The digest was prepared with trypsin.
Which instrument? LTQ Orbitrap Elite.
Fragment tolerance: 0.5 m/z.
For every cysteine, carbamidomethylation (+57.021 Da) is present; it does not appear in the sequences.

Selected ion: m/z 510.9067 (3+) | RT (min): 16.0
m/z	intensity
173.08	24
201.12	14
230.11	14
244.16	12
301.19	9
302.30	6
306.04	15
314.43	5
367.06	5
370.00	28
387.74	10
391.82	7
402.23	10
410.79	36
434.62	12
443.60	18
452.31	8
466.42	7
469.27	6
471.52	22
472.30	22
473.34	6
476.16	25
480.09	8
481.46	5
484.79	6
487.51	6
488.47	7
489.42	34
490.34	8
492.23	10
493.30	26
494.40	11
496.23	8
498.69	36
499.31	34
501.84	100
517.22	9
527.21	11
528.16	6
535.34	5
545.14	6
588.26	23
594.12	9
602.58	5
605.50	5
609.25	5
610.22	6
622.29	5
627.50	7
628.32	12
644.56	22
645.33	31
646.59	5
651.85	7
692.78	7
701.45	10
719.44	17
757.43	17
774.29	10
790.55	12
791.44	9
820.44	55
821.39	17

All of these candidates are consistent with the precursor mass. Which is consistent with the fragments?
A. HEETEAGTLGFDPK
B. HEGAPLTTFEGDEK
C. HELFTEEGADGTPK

Candidate C, HELFTEEGADGTPK. b and y ions that find a matching peak: 4 for A, 4 for B and 18 for C.

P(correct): 99%
Fragment ions: y3^2 173.08, y2 244.16, y8^2 387.74, y4 402.23, y9^2 452.31, b8^2 472.30, b9-H2O^2 498.69, y5 517.22, b4 527.21, y6 588.26, b5-H2O 610.22, b5 628.32, b12^2 644.56, y7 645.33, b13^2 692.78, b6 757.43, y8 774.29